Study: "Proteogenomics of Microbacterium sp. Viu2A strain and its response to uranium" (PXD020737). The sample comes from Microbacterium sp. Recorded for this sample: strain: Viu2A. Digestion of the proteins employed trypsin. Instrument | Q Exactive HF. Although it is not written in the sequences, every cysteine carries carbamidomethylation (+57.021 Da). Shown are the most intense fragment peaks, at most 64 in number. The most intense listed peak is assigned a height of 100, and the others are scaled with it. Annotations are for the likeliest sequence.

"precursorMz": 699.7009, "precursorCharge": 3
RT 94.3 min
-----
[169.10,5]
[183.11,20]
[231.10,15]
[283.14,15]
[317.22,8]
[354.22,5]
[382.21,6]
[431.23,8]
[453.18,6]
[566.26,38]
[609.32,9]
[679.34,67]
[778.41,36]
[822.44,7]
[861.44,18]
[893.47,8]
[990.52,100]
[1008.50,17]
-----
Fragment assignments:
- 317.22: y3
- 609.32: y5
- 822.44: y7
- 893.47: y8
- 990.52: y9
- 453.18: b4
- 566.26: b5
- 679.34: b6
- 778.41: b7
- 1008.50: b9
- 861.44: b8-H2O
- 431.23: b8-H2O^2+
- 169.10: internal PA
- 231.10: internal TE
- 283.14: internal PAN
- 382.21: internal VPAN
Proposed peptide: HAEDLLVTEVPANVYEGLK
Chance of being right: 99%
Molecular formula: C94H149N23O31 | Error: +0.9 ppm | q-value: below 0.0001 | Stretches of unproven order: H1-D4, T8-E9, N13-V14, Y15-E16, G17-K19